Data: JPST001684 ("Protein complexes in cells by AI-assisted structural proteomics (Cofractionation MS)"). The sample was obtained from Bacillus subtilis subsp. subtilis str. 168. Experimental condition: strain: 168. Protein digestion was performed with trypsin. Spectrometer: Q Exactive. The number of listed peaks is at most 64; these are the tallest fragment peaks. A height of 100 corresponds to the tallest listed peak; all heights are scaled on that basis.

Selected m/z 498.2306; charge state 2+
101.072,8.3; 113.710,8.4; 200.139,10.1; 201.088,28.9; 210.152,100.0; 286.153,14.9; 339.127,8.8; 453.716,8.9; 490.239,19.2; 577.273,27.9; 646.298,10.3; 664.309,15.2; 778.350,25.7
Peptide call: REFGSSNQA (confidence 99%)
Mods: none
Calculated monoisotopic mass: 994.4468 Da
Backbone bonds with an ion: 6 of 8
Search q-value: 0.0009
Protein: Probable fructose-bisphosphate aldolase (fbaA, P13243)
Residues: 277-285
Species: Bacillus subtilis
Observed mass: 994.447 Da
Peptide ends: one end was not made by the enzyme
Stretches of unproven order: R1-E2, F3-G4
Ion assignments: 286.153 [b2], 490.239 [b4], 577.273 [b5], 664.309 [b6], 778.350 [b7], 453.716 [b8(2+)], 201.088 [y2-17], 646.298 [b6-18], 101.072 [Imm-Q]